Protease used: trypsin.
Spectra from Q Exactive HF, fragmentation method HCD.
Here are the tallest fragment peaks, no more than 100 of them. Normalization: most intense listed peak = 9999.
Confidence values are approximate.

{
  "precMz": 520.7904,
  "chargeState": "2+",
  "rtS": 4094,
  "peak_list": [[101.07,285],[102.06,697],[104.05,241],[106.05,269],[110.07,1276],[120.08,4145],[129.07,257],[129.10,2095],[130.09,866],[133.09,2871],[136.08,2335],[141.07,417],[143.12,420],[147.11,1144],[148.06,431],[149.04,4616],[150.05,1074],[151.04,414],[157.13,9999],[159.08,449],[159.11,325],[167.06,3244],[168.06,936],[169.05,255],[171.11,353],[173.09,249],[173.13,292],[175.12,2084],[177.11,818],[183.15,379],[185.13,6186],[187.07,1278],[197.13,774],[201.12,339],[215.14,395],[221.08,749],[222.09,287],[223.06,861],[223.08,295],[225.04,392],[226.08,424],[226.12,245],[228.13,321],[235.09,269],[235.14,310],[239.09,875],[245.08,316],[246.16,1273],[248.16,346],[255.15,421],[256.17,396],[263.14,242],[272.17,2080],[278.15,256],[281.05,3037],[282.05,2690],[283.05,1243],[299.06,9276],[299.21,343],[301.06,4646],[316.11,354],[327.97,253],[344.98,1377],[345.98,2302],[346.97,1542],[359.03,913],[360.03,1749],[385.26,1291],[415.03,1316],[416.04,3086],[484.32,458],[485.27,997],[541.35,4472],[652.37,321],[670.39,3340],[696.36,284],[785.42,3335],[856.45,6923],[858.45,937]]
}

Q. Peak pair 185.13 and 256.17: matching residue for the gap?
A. Measured gap 71.04 versus residue mass 71.04: a match to alanine (A).

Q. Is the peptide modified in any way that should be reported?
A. Nope.

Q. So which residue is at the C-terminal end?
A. Arginine [R].

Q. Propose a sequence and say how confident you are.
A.
1. ALADEGVLPR | 99%

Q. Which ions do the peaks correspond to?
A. 102.06 = immonium E | 157.13 = a2 | 175.12 = y1 | 185.13 = b2 | 255.15 = y2-NH3 | 256.17 = b3 | 272.17 = y2 | 316.11 = internal ADE | 385.26 = y3 | 484.32 = y4 | 485.27 = y9²⁺ | 541.35 = y5 | 670.39 = y6 | 785.42 = y7 | 856.45 = y8

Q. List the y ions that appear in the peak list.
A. y1, y2, y3, y4, y5, y6, y7, y8 and y9.

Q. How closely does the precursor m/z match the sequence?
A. Calc. m/z 520.7904, error 0.0 ppm.

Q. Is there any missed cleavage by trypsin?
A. No missed cleavages.

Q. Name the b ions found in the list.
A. b2 and b3.